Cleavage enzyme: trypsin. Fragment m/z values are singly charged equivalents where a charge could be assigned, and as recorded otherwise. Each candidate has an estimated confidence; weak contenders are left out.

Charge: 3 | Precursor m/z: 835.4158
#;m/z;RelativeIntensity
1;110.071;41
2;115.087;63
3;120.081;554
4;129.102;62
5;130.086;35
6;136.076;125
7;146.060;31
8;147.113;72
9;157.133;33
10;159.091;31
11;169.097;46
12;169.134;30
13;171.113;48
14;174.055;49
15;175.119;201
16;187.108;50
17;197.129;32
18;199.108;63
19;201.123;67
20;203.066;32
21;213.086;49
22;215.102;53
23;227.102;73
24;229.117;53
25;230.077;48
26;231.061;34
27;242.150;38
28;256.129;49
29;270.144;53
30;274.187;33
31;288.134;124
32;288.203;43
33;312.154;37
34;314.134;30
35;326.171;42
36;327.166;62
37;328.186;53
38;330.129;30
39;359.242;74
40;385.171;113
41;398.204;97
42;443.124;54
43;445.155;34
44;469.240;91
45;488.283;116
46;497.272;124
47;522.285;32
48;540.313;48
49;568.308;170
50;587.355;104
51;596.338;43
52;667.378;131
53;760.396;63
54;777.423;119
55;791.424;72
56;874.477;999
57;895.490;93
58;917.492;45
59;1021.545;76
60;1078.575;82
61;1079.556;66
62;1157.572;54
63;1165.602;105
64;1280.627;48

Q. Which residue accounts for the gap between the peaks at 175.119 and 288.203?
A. Observed difference: 113.084. Matching residue: leucine or isoleucine (L/I). Residue mass: 113.084.

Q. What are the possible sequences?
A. APSAAAVVLDVDDDSGFPW[Trp->Kynurenin]VEALR
Conf.: fairly confident, 90%

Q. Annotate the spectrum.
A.
- 120.08: F immonium
- 159.09: W immonium
- 169.10: b2
- 171.11: internal-AV
- 175.12: y1
- 187.11: internal-DV-28
- 201.12: internal-LD-28
- 203.07: internal-DS
- 215.10: internal-DV
- 229.12: internal-LD
- 231.06: internal-DD
- 242.15: internal-AAV
- 256.13: b3
- 288.13: internal-PW[Trp->Kynurenin]
- 288.20: y2
- 327.17: b4
- 328.19: internal-VLD
- 330.13: internal-DVD
- 359.24: y3
- 398.20: b5
- 445.16: internal-DVDD
- 469.24: b6
- 488.28: y4
- 497.27: internal-PSAAAV
- 540.31: a7
- 568.31: b7
- 587.36: y5
- 667.38: b8
- 760.40: y6-17
- 777.42: y6
- 874.48: y7
- 895.49: b10
- 1021.55: y8
- 1078.58: y9
- 1165.60: y10
- 1280.63: y11

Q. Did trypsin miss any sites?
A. It has none.

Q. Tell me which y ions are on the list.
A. y1, y2, y3, y4, y5, y6, y7, y8, y9, y10 and y11.